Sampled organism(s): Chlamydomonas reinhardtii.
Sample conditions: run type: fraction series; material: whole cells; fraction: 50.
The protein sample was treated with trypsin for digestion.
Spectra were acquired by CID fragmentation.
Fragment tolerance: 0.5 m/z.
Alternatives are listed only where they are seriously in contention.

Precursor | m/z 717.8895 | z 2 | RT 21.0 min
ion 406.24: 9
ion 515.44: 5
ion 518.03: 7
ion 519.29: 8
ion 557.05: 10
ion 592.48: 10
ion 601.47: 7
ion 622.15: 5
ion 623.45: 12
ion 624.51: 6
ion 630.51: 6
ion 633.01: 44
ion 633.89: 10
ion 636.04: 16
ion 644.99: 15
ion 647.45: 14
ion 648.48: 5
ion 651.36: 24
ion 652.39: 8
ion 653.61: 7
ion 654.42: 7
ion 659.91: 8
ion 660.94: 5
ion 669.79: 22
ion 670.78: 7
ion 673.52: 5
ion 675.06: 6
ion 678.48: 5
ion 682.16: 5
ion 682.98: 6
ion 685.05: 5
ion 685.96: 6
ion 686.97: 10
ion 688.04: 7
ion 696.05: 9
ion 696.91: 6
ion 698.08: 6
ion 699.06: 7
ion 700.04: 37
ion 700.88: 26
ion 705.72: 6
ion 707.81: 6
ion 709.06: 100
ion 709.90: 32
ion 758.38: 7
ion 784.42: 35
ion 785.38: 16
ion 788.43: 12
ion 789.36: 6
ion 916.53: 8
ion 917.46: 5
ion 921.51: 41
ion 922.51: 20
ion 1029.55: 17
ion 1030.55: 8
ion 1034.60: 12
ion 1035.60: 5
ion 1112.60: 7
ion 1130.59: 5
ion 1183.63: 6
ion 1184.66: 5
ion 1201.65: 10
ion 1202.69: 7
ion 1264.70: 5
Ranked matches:
1) AVTELHHQLTASK (confidence 99%)
Formula: C62H103N19O20
Precursor error: +1.2 ppm
Intensity explained: 56%
Bond coverage: 10 of 12
From protein: Fe-assimilating protein 1 (h43, Q9LD42)
Protein positions: 303-315
Species: Chlamydomonas reinhardtii
Precursor neutral mass: 1433.764 Da
Termini: one end was not made by the enzyme
Order not shown by the fragments: A1-V2, T3-E4
Marked peaks:
406.24 y4
519.29 y5
647.45 y6
784.42 y7
921.51 y8
1034.60 y9
1264.70 y11
633.01 y11++
651.36 b6
788.43 b7
916.53 b8
1029.55 b9
1130.59 b10
1201.65 b11
644.99 b12++
1112.60 b10-H2O
1183.63 b11-H2O
709.06 prec-H2O++
648.48 y6 13C
652.39 b6 13C
785.38 y7 13C
789.36 b7 13C
917.46 b8 13C
922.51 y8 13C
1030.55 b9 13C
1035.60 y9 13C
1202.69 b11 13C